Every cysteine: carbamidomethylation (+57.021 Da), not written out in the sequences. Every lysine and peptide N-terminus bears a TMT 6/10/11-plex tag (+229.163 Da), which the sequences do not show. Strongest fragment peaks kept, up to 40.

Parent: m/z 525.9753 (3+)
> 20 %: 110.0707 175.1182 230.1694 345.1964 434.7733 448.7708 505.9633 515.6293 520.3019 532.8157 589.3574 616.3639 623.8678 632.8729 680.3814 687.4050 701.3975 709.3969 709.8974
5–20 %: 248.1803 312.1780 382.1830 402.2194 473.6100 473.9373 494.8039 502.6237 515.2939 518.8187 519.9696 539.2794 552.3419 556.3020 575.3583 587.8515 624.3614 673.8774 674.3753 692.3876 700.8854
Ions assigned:
* 110.0707 = immonium H
* 175.1182 = y1
* 230.1694 = whole tag
* 312.1780 = y2
* 345.1964 = b1
* 382.1830 = y3-NH3
* 402.2194 = b2
* 448.7708 = b4 2+
* 519.9696 = parent-H2O 3+
* 520.3019 = parent-NH3 3+
* 532.8157 = b6 2+
* 539.2794 = b3
* 552.3419 = int GHK
* 587.8515 = y8 2+
* 589.3574 = b7 2+
* 616.3639 = y9 2+
* 623.8678 = b8-H2O 2+
* 624.3614 = b8-NH3 2+
* 632.8729 = b8 2+
* 680.3814 = y6
* 701.3975 = b9 2+
Rank 1: DGHKPAISHR
Assignment confidence: 0.99
Alternative assignments: -
Chemical formula: C63[13C]8H116N20[15N]2O18; Explained intensity: 61%; Backbone bonds with an ion: 8 of 9; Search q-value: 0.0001; Observed mass: 1574.904 Da

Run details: Species in the dataset: Homo sapiens and Mus musculus. Proteins were digested with trypsin. The fragmentation method was HCD.